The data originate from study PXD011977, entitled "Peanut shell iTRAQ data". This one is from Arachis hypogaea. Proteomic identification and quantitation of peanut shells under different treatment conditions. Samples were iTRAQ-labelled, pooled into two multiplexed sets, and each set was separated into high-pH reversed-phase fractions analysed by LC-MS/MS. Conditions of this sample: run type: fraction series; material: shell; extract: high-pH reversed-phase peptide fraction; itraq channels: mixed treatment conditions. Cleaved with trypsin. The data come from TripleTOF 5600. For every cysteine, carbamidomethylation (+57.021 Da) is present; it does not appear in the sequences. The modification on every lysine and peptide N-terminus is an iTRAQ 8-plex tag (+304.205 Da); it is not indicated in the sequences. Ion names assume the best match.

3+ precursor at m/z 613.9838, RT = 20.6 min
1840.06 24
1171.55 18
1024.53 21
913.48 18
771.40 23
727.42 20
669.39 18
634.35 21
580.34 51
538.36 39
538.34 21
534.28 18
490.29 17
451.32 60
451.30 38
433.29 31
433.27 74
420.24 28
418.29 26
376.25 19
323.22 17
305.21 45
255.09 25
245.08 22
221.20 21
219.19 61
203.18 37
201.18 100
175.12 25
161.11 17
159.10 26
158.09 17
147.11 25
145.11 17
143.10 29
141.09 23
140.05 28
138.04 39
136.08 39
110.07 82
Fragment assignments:
  451.32 y(1) +K
  538.36 y(2) +S
  669.39 y(3) +M
  433.27 b(1) +Q
  580.34 b(2) +F
  727.42 b(3) +F
  913.48 b(5) +AD
  1171.55 b(7) +EE
Leading candidate: QFFADEEMSK (confidence 99%)
Theoretical neutral mass: 1838.9334 Da | Precursor mass error: -2.1 ppm | Explained intensity: 23% | Backbone bonds with an ion: 7 of 9